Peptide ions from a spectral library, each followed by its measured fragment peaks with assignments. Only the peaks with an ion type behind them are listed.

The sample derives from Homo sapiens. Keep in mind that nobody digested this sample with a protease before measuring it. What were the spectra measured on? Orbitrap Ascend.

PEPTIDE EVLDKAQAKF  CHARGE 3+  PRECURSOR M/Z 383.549
ion at 120.081, 52 "Imm-F"
ion at 166.086, 19 "y1"
ion at 183.113, 100 "y3^2"
ion at 200.103, 5 "AQ internal"
ion at 200.140, 12 "KA internal"
ion at 201.124, 32 "a2"
ion at 229.119, 6 "b2"
ion at 271.141, 5 "AQA internal"
ion at 294.182, 12 "y2"
ion at 315.167, 5 "DKA internal"
ion at 328.199, 5 "KAQ internal"
ion at 338.196, 9 "y6-NH3^2"
ion at 365.218, 8 "y3"
ion at 399.235, 8 "KAQA internal"
ion at 475.265, 6 "y4-H2O"
ion at 476.252, 6 "y4-NH3"
ion at 493.280, 5 "y4"
ion at 564.314, 33 "y5"
ion at 692.410, 42 "y6"
ion at 789.424, 9 "y7-H2O"
ion at 807.440, 79 "y7"
ion at 920.521, 44 "y8"
Assignment confidence: 99%

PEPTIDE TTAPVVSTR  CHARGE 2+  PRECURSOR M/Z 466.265
ion at 169.134, 7 "PV-CO internal"
ion at 175.108, 6 "a2"
ion at 175.119, 2 "y1"
ion at 185.092, 18 "b2-H2O"
ion at 197.129, 4 "PV internal"
ion at 203.103, 4 "b2"
ion at 256.129, 9 "b3-H2O"
ion at 363.199, 6 "y3"
ion at 462.268, 18 "y4"
ion at 561.336, 12 "y5"
ion at 641.363, 1 "y6-NH3"
ion at 658.389, 100 "y6"
ion at 729.426, 40 "y7"
ion at 830.475, 3 "y8"
Assignment confidence: 99%